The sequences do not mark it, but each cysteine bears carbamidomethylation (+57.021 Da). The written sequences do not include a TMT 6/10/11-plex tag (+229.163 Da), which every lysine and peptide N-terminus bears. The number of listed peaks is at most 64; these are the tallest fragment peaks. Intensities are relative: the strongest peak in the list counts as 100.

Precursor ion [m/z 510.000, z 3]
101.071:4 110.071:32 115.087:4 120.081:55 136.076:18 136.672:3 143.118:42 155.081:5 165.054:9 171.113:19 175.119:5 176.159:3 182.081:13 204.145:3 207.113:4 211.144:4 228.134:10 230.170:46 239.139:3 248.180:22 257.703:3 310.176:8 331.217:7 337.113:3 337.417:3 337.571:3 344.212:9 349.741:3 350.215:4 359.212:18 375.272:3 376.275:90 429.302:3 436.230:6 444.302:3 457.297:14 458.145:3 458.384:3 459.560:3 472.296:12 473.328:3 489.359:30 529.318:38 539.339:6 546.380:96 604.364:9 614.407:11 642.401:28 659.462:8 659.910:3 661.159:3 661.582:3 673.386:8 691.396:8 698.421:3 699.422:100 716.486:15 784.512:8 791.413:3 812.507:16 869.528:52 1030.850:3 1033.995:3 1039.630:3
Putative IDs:
1) ELGLGLGLGLK: confident, 99%
Modifications: only the fixed ones
Bond coverage: 10 of 10
Species: Mus musculus
Stretches of unproven order: none
Assignments:
101.071 4 unassigned
110.071 32 unassigned
115.087 4 unassigned
120.081 55 unassigned
136.076 18 unassigned
136.672 3 unassigned
143.118 42 int LG-CO
155.081 5 unassigned
165.054 9 unassigned
171.113 19 int LG
175.119 5 unassigned
176.159 3 unassigned
182.081 13 unassigned
204.145 3 unassigned
207.113 4 unassigned
211.144 4 unassigned
228.134 10 int GLG
230.170 46 intact tag
239.139 3 unassigned
248.180 22 unassigned
257.703 3 unassigned
310.176 8 unassigned
331.217 7 a1
337.113 3 unassigned
337.417 3 unassigned
337.571 3 unassigned
344.212 9 unassigned
349.741 3 unassigned
350.215 4 unassigned
359.212 18 b1
375.272 3 unassigned
376.275 90 y1
429.302 3 unassigned
436.230 6 unassigned
444.302 3 a2
457.297 14 unassigned
458.145 3 unassigned
458.384 3 unassigned
459.560 3 unassigned
472.296 12 b2
473.328 3 unassigned
489.359 30 y2
529.318 38 b3
539.339 6 unassigned
546.380 96 y3
604.364 9 unassigned
614.407 11 a4
642.401 28 b4
659.462 8 y4
659.910 3 unassigned
661.159 3 unassigned
661.582 3 unassigned
673.386 8 unassigned
691.396 8 unassigned
698.421 3 unassigned
699.422 100 b5
716.486 15 y5
784.512 8 a6
791.413 3 unassigned
812.507 16 b6
869.528 52 b7
1030.850 3 unassigned
1033.995 3 unassigned
1039.630 3 b9

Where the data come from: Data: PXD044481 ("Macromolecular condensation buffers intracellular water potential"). The biological source of the sample is Mus musculus. Experimental condition: material: primary lung fibroblasts; tmt channels: control, hypoosmotic, hyperosmotic, low temperature, high temperature (duplicates) mixed in one run. Digest: trypsin. Peptides were fragmented with HCD and the spectra were recorded on Q Exactive.